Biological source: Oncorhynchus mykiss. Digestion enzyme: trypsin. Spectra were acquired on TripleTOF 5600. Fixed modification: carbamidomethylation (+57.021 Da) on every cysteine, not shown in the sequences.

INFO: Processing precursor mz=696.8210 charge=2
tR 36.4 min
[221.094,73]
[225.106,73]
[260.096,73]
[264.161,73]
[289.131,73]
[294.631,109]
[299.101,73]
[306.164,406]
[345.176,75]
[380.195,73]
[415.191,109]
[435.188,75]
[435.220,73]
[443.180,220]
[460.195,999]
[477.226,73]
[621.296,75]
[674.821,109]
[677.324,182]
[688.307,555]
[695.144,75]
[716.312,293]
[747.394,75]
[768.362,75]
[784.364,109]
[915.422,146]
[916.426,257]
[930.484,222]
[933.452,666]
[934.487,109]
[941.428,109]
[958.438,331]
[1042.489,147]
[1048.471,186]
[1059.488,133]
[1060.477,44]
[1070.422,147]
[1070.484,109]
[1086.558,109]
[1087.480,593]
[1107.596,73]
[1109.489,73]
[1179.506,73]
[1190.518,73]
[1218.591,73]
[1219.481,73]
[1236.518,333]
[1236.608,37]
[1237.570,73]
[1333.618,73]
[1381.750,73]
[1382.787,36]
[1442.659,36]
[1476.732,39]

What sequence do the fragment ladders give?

The neutral mass calculated from the precursor m/z 696.8210 and charge 2+ is 1391.627 Da.

y ions, from the C-terminus, starting at water plus a proton (19.018):
y2 306.164: +287.146 = a gap that may be M + R, or T + W (this step gives no order)
y? 677.324: +371.160 = an unread stretch
y? 933.452: +256.128 = a mass that would fit Q + Q
y? 1048.471: +115.019 = D
y? 1179.506: +131.035 = M
y? 1236.518: +57.012 = G
End of the y ladder to MH+: 156.12 = R

b ions in order from the N-terminus, measured from a proton (1.007):
b? 345.176: +344.169 = an unread stretch
b? 460.195: +115.019 = D
b? 716.312: +256.117 = a mass that would fit Q + Q
b? 958.438: +242.126 = a gap that may be E + L/I, or K + N (this step gives no order)
b? 1087.480: +129.042 = E
Gap between the last b ion and the whole peptide (MH+, less water): 287.14 = a gap that may be M + R, or T + W (this step gives no order)

The steps fix RGMD[256.117][242.126]E[287.146], where a mass stands for residues that they leave open.

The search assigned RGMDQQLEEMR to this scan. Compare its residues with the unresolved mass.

QQ weighs 256.117, for the gap of 256.117.
LE weighs 242.127, for the gap of 242.126.
MR weighs 287.142, for the gap of 287.146.
Whole peptide: calculated 1391.629 Da, measured 1391.627.

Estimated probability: 0.99
Fragment assignments: y2-NH3 289.131, b5^2 294.631, y2 306.164, b3 345.176, b4 460.195, y5 677.324, precursor-NH3^2 688.307, b6 716.312, y7-H2O 915.422, y7-NH3 916.426, y7 933.452, b8-NH3 941.428, b8 958.438, y8 1048.471, a9 1059.488, b9 1087.480, y9 1179.506, y10 1236.518